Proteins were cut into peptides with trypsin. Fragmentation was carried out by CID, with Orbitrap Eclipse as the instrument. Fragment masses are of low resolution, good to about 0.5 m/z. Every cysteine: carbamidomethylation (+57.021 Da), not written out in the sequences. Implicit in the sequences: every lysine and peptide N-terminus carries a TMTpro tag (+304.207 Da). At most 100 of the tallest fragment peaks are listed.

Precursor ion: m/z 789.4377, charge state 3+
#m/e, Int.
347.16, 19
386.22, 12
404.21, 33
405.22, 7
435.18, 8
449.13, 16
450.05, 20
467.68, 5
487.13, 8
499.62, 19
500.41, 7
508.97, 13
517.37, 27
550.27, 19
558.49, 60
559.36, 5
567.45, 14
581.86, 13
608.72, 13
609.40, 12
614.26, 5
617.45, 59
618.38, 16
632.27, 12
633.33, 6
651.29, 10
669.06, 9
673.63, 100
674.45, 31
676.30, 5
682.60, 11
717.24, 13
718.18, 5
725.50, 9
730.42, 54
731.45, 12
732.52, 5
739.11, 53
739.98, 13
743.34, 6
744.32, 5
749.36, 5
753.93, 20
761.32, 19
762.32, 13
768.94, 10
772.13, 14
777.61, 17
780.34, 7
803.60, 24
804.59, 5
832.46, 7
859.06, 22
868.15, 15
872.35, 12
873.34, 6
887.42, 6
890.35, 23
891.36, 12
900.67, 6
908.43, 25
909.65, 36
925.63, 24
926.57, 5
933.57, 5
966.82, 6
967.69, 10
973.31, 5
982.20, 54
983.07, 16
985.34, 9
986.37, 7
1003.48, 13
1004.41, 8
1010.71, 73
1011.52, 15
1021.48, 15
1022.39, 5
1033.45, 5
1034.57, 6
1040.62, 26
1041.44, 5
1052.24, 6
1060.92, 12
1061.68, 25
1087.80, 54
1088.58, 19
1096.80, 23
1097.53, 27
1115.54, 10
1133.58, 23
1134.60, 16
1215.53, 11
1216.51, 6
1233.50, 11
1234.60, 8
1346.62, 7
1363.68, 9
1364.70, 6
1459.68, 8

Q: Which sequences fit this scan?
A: LVTLTTTVTELEEDLGTAR
Probability correct: 0.99
Alternative assignments: n/a

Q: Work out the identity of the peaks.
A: y3 347.16 | y4 404.21 | y6 632.27 | y7 761.32 | y8 890.35 | y9 1003.48 | y11 1233.50 | y11 2+ 617.45 | y13 2+ 717.24 | b5 832.46 | b6 933.57 | b7 1034.57 | b8 1133.58 | b10 1363.68 | b10 2+ 682.60 | b11 2+ 739.11 | b12 2+ 803.60 | b13 2+ 868.15 | b15 2+ 982.20 | b16 2+ 1010.71 | b17 2+ 1060.92 | b18 2+ 1096.80 | y4-H2O 386.22 | y6-H2O 614.26 | y7-H2O 743.34 | y8-H2O 872.35 | b10-H2O 2+ 673.63 | b13-H2O 2+ 859.06 | b17-H2O 2+ 1052.24 | b18-H2O 2+ 1087.80 | y5 or b2 517.37 | y17 2+ or b14 2+ 925.63 | y10-NH3 or b8-H2O 1115.54 | y4 isotope 405.22 | y6 isotope 633.33 | y8 isotope 891.36 | y9 isotope 1004.41 | b8 isotope 1134.60 | b10 isotope 1364.70

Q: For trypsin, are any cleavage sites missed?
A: None were missed.

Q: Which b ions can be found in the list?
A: b5, b6, b7, b8, b10, b11, b12, b13, b15, b16, b17 and b18.